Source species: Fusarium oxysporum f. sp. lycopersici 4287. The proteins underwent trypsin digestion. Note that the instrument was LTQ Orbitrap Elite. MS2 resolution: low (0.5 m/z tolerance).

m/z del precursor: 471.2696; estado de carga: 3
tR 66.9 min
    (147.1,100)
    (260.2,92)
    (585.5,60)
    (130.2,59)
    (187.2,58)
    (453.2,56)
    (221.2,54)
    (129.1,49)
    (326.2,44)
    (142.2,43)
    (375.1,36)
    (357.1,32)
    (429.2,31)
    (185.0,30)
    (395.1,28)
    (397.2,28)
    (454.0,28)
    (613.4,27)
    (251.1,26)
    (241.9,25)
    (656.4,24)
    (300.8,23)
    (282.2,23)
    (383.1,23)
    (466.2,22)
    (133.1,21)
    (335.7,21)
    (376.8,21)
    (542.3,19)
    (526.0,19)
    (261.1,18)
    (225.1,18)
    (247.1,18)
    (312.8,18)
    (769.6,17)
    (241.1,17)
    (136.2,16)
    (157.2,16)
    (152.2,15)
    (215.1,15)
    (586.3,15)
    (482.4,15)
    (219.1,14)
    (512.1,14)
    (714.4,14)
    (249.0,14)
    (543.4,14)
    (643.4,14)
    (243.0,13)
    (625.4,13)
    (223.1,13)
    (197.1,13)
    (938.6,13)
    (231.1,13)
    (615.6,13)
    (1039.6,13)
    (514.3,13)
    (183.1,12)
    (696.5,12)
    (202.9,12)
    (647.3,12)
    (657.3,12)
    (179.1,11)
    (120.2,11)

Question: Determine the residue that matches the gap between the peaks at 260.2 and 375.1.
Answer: The peaks are 114.9 apart, matching aspartate (D) with residue mass 115.0.

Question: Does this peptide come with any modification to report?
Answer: None.

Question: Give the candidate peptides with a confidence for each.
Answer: ITFGSHLAPLDIK (very high, 99%)

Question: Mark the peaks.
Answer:
ion	m/z
y(1)	147.1
y(2)	260.2
y(5)	585.5
a(2)	187.2
y(1)-H2O	129.1
y(3)	375.1
y(6)	656.4
y(10)^2	526.0
y(7)	769.6
b(2)	215.1
y(5) isotope	586.3
b(6)	643.4
b(2)-H2O	197.1
y(6) isotope	657.3